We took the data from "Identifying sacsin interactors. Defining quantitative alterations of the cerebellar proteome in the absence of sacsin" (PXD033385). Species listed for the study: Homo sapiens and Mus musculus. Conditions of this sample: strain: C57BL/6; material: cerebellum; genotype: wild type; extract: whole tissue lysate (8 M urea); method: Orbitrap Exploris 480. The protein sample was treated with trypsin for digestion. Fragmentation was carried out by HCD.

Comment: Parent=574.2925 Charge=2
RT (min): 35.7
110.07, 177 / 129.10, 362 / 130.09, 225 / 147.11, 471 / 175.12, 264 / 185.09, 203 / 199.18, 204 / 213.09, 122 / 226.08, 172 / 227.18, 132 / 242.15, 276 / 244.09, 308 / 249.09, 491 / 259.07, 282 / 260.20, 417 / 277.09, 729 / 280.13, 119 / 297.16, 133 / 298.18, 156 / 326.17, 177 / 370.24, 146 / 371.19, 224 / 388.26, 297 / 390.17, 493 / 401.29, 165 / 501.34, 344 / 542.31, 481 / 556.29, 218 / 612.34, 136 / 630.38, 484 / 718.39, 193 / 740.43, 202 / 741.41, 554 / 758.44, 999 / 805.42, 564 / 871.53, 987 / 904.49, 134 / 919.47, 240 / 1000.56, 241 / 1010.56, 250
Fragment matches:
mz,ion
147.11,y1+
260.20,y2+
388.26,y3+
501.34,y4+
718.39,y6+
805.42,y7+
904.49,y8+
244.09,b2+
129.10,y1-H2O+
130.09,y1-NH3+
370.24,y3-H2O+
226.08,b2-H2O+
Top hit: ENVSNCIQLK - near certain, 99%
Calculated mass: 1146.5703 Da
Precursor mass error: +0.1 ppm
Matched intensity: 28%
Bonds covered: 7 of 9
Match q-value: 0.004
Neutral mass: 1146.570 Da
Residues the ladder does not order: E1-N2, N5-C6